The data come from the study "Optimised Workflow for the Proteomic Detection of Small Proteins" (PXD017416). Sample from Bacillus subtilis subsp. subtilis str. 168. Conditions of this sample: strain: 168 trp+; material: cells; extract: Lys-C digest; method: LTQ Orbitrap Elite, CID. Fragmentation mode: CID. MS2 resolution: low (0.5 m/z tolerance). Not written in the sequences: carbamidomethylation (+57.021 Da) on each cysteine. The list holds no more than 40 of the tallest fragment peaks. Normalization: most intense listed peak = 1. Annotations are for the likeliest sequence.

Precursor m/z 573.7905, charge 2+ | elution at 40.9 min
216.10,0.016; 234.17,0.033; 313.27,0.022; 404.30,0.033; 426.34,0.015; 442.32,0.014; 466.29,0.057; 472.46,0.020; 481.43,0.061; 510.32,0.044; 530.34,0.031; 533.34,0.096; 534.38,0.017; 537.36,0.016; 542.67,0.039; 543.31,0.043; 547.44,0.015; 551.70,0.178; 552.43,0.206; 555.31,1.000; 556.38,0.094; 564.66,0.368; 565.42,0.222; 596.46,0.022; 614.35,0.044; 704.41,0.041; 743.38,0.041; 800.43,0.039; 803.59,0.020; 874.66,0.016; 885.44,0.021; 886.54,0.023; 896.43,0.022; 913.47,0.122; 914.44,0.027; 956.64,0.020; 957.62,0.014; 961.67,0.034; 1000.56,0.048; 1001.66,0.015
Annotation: 234.17: y2 | 404.30: y4 | 533.34: y5 | 466.29: y8²⁺ | 614.35: b5 | 743.38: b6 | 800.43: b7 | 913.47: b8 | 1000.56: b9 | 596.46: b5-H2O | 896.43: b8-NH3 | 885.44: a8 | 564.66: p-H2O²⁺ | 534.38: y5 isotope | 914.44: b8 isotope | 1001.66: b9 isotope
ID: [Carbamyl]-GDRLEEGISK
Confidence in the match: fair, 80%
Competing matches: something else (speculative, 20%)
Measured neutral mass: 1145.566 Da